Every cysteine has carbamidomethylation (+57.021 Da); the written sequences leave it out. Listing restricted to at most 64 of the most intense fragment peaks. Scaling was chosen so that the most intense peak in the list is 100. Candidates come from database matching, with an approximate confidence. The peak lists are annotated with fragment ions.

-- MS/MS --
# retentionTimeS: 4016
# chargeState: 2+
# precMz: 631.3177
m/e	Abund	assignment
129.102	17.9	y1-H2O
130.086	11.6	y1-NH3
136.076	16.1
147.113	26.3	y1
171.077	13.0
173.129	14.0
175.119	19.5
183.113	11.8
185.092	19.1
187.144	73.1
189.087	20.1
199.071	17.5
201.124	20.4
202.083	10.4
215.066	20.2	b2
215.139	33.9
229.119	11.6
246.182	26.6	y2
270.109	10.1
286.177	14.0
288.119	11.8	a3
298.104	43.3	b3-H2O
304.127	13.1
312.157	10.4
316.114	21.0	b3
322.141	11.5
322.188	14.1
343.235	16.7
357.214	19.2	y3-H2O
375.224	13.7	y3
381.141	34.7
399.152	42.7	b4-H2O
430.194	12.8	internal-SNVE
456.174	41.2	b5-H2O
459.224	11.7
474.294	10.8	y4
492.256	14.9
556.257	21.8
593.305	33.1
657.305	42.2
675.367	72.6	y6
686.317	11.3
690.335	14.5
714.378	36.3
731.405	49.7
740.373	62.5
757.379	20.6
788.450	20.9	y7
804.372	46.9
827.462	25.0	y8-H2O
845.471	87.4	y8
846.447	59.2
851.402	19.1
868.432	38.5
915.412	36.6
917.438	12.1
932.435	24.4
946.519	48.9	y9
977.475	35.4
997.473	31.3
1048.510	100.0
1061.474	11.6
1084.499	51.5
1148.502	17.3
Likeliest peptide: [Acetyl]-GDTTGLSNVEVK
How sure: confident, 99%
Theoretical neutral mass: 1260.6198 Da
Share of listed intensity explained: 32%
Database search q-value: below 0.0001
Protein match: lactoylglutathione lyase (g.30425, A0A1B6FGH2)
Protein positions: 2-13

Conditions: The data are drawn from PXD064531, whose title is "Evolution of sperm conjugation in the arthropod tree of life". The sample was digested using trypsin. Note that the instrument was Orbitrap Fusion Lumos.